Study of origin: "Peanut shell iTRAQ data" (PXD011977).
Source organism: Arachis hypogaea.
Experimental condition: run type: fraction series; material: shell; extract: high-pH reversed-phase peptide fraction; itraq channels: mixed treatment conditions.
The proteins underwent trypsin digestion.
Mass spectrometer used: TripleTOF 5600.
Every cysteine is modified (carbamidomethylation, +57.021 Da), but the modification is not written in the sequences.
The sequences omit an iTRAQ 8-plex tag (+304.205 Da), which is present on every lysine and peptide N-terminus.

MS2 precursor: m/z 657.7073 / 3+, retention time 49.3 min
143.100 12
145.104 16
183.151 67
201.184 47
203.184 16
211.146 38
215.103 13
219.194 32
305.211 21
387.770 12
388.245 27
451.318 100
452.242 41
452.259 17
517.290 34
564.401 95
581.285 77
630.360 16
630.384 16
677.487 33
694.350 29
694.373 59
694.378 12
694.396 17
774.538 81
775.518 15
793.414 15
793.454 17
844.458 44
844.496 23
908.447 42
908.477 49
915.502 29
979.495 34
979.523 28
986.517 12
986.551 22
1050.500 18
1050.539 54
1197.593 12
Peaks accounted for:
451.318 y1
564.401 y2
677.487 y3
774.538 y4
387.770 y4++
452.242 b1
581.285 b2
694.373 b3
793.454 b4
908.477 b5
979.495 b6
1050.539 b7
1197.593 b8
630.384 y9-H2O++
517.290 b2-CH4SO
915.502 b6-CH4SO
215.103 VD internal
305.211 whole tag
First choice: M[Oxidation]ELVDAAFPLLK [almost certain, 99%]
PTMs: oxidation on M1; Explained intensity: 58%; Measured neutral mass: 1970.100 Da; Residues the ladder does not order: none